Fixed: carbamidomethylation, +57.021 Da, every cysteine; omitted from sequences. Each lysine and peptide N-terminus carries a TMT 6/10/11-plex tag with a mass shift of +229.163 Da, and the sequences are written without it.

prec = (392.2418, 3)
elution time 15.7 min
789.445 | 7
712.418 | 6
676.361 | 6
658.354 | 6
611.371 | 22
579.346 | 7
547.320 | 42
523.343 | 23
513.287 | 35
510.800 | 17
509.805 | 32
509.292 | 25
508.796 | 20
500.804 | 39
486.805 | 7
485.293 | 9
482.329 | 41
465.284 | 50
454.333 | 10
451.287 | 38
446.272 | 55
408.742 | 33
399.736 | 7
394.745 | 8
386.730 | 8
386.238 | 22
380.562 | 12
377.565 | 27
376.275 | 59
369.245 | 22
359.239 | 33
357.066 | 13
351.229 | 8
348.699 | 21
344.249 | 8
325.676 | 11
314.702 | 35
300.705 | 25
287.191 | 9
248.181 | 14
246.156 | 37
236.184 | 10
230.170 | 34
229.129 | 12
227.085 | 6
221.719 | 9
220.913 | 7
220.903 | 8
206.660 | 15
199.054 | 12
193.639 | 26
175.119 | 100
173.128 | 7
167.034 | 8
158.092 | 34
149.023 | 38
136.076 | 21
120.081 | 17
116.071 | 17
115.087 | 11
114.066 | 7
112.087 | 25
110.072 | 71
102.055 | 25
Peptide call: RLETSLAR (confidence 0.99)
Mass error: +0.3 ppm | Species: Oceanidesulfovibrio marinus | Observed mass: 1173.704 Da | Order not shown by the fragments: none
Peak labels: 102.06 is Imm-E | 112.09 is Imm-R-NH3 | 158.09 is y1-NH3 | 175.12 is y1 | 193.64 is b1(2+) | 229.13 is y2-NH3 | 230.17 is intact tag | 246.16 is y2 | 314.70 is b3(2+) | 359.24 is y3 | 386.24 is precursor-H2O(3+) | 399.74 is b5-H2O(2+) | 408.74 is b5(2+) | 446.27 is y4 | 465.28 is b6(2+) | 482.33 is b2-NH3 | 500.80 is b7(2+) | 547.32 is y5 | 611.37 is b3-NH3 | 658.35 is y6-H2O | 676.36 is y6 | 712.42 is b4-NH3 | 789.45 is y7

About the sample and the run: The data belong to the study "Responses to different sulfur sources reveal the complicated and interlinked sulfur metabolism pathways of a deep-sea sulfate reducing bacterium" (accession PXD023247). In terms of species, the sample is from Oceanidesulfovibrio marinus. Proteins were subjected to digestion with trypsin. Mass spectrometer: Q Exactive Plus. Fragmentation method: HCD.